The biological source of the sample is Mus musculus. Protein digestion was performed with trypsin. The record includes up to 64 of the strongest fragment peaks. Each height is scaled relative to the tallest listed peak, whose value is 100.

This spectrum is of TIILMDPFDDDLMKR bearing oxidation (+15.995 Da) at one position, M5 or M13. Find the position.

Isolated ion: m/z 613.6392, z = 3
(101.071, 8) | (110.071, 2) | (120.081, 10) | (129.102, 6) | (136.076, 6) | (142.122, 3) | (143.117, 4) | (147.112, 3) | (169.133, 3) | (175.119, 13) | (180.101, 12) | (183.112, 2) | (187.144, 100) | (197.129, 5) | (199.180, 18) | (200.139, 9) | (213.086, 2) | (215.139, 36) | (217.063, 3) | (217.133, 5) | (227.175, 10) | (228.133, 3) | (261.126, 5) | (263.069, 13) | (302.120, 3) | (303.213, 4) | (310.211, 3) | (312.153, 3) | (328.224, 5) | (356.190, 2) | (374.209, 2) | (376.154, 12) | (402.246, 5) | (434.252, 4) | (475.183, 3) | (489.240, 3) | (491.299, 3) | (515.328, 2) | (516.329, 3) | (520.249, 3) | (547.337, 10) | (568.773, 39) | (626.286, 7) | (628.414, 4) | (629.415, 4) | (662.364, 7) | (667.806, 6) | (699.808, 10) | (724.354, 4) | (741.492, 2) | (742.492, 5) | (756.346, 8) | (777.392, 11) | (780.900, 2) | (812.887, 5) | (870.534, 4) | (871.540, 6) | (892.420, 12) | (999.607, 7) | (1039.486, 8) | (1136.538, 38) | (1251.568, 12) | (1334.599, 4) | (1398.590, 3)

A modification at M5 accounts for y9++ at 568.773, y9 at 1136.538 and y10 at 1251.568, whereas one at M13 does not. The modification is on M5: TIILM[Oxidation]DPFDDDLMKR.

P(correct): 0.99
Fragment assignments:
120.081  immonium F
175.119  y1
187.144  a2
197.129  b2-H2O
199.180  int. II-CO
213.086  int. DP
215.139  b2
227.175  int. II
261.126  int. LM[Oxidation]
263.069  int. M[Oxidation]D
303.213  y2
310.211  b3-H2O
328.224  b3
374.209  int. ILM[Oxidation]
376.154  int. LM[Oxidation]D
434.252  y3
475.183  int. DPFD
489.240  int. ILM[Oxidation]D
520.249  y8++
547.337  y4
568.773  y9++
626.286  y10++
662.364  y5
667.806  y11-CH4SO++
699.808  y11++
756.346  y12++
777.392  y6
812.887  y13++
892.420  y7
1039.486  y8
1136.538  y9
1251.568  y10
1334.599  y11-CH4SO
1398.590  y11
Likely interfering peptide: NLQEILIGAVR (2+, m/z 613.37): b2 228.133, b3 356.190, y4 402.246, y5 515.328, y6 628.414, y7 741.492, y8 870.534